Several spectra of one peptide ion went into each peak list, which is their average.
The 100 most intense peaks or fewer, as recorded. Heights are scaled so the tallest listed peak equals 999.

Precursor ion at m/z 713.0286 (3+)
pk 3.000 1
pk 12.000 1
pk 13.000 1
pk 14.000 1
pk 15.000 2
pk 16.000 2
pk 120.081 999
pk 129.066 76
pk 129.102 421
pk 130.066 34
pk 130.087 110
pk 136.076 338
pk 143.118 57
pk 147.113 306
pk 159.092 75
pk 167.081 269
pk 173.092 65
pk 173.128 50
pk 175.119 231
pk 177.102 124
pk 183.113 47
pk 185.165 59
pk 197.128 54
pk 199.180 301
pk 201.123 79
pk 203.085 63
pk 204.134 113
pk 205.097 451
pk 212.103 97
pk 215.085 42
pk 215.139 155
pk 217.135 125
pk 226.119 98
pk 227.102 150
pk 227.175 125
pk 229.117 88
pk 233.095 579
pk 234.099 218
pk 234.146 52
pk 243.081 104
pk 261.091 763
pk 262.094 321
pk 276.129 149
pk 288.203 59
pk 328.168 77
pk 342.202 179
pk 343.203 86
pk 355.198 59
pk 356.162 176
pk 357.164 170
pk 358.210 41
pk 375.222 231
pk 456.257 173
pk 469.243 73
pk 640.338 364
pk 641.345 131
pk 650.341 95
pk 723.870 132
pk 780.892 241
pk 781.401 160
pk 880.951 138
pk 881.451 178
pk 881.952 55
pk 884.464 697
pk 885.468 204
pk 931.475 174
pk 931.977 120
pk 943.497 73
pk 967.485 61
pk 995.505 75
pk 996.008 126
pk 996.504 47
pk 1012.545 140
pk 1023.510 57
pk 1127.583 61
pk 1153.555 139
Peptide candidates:
1. FGATSINFATDKPFPSPPSR, 99%
Modifications: none
Molecular formula: C98H145N25O29
Share of listed intensity explained: 45%
Bonds covered: 13 of 19
Order taken from the database: S5-I6, A9-T10, P13-F14, P15-S16, P17-S19
Peaks accounted for: Imm-F = 120.081, internal GA = 129.066, internal AT = 173.092, internal SI-CO = 173.128, y1 = 175.119, a2 = 177.102, internal SI-H2O = 183.113, internal SI = 201.123, b2 = 205.097, y4 = 456.257, y6 = 640.338, y6 isotope = 641.345, y12 2+ = 650.341, y13 2+ = 723.870, y14 2+ = 780.892, y14 2+ isotope = 781.401, y16 2+ = 880.951, y16 2+ isotope = 881.451, y16 2+ 2nd isotope = 881.952, y8 = 884.464, y8 isotope = 885.468, y17 2+ = 931.475, y17 2+ isotope = 931.977, y19 2+ = 995.505, y19 2+ isotope = 996.008, y19 2+ 2nd isotope = 996.504, y9 = 1012.545, y10 = 1127.583

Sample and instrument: The sample is from Escherichia coli. Fragmented using HCD.